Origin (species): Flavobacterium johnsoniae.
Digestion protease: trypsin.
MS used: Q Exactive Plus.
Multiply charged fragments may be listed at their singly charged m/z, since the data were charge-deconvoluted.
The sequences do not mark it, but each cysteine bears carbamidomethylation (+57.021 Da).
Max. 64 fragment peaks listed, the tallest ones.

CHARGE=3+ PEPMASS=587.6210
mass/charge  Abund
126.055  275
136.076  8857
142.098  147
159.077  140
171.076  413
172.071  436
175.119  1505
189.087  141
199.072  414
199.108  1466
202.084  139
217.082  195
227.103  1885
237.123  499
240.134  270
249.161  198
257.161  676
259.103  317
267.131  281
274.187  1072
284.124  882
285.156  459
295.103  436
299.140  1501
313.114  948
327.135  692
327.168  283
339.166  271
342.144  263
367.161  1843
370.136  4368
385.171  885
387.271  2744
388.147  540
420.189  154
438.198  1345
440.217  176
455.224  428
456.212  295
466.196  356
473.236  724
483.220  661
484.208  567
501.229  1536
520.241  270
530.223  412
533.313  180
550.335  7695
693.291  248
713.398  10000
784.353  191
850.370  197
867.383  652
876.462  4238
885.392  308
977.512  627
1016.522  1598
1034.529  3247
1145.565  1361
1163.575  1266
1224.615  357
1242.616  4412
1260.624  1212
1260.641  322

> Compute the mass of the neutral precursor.
(m/z − 1.00728) × 3 = 1759.841 Da.

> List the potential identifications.
ESNGLPEGTYYYIVR (99%)

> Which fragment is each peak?
136.076	imm(Y)
159.077	int. GT
172.071	int. NG
175.119	y1
189.087	a2
199.072	b2-H2O
199.108	int. PE-CO
202.084	int. SN
217.082	b2
227.103	int. PE
257.161	y2-NH3
259.103	int. SNG
274.187	y2
284.124	int. PEG
285.156	int. NGL
299.140	int. YY-CO
313.114	b3-H2O
327.135	int. YY
370.136	b4-H2O
385.171	int. PEGT
387.271	y3
388.147	b4
440.217	int. YYI
473.236	a5
483.220	b5-H2O
484.208	b5-NH3
501.229	b5
533.313	y4-NH3
550.335	y4
713.398	y5
784.353	b8
867.383	b9-H2O
876.462	y6
885.392	b9
977.512	y7
1016.522	y8-H2O
1034.529	y8
1145.565	y9-H2O
1163.575	y9
1242.616	y10-H2O
1260.624	y10

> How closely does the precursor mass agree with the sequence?
Error -0.3 ppm vs. calculated m/z 587.6212.